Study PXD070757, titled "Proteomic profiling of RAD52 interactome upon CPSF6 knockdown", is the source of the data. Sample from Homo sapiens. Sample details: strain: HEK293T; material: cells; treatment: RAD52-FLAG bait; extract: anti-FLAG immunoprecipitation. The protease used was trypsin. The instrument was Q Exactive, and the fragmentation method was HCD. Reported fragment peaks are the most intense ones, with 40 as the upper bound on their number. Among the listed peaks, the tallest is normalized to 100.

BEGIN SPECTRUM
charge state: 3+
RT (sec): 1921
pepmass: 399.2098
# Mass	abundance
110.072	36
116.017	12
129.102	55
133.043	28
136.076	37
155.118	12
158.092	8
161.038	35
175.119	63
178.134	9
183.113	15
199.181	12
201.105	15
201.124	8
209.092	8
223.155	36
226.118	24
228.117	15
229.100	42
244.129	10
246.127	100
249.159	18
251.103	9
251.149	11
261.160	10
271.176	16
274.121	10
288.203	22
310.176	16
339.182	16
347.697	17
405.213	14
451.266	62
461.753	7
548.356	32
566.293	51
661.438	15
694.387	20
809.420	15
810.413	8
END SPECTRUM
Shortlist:
  C(cam)ILDKDYLR - 99%
PTMs: carbamidomethylation on C1
Chemical formula: C52H86N14O16S
Calculated mass: 1194.6067 Da
Cleavages seen: 7 of 8
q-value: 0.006
Organism: Homo sapiens
Cleavage: one end was not made by the enzyme
Labelled peaks: 133.043 = a1; 136.076 = imm. Y; 158.092 = y1-NH3; 175.119 = y1; 244.129 = int. DK; 246.127 = a2; 271.176 = y2-NH3; 274.121 = b2; 288.203 = y2; 339.182 = y5-NH3++; 347.697 = y5++; 405.213 = y6++; 451.266 = y3; 461.753 = y7++; 566.293 = y4; 694.387 = y5; 809.420 = y6